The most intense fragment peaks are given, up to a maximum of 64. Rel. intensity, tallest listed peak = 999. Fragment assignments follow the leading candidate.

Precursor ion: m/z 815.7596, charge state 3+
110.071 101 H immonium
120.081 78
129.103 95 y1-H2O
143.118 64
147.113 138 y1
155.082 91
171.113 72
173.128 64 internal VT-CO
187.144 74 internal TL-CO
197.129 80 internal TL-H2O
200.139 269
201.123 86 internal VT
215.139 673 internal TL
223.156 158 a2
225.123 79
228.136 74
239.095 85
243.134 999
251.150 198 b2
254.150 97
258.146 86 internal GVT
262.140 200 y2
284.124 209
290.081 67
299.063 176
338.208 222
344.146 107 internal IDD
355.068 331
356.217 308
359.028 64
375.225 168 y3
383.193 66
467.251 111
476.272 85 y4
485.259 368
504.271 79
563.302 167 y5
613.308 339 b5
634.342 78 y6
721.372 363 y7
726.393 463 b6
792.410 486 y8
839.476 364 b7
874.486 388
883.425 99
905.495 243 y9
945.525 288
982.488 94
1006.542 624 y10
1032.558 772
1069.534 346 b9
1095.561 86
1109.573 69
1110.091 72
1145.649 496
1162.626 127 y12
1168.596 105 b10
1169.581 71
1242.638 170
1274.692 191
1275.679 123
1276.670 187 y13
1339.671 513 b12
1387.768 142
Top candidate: HIYAQIIDDVNGVTLASASTLDK at M+1 (prob. 90%)
Mods: none | Chemical formula: C107H174N28O37 | Calculated mass: 2443.2595 Da | Share of listed intensity explained: 49% | Bonds covered: 18 of 22 | Order not shown by the fragments: H1-I2, Y3-Q5

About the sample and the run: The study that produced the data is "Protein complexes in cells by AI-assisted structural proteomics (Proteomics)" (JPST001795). Derived from Bacillus subtilis subsp. subtilis str. 168. The sample: strain: 168. The peptides result from digestion with trypsin. Instrument for these spectra: Q Exactive.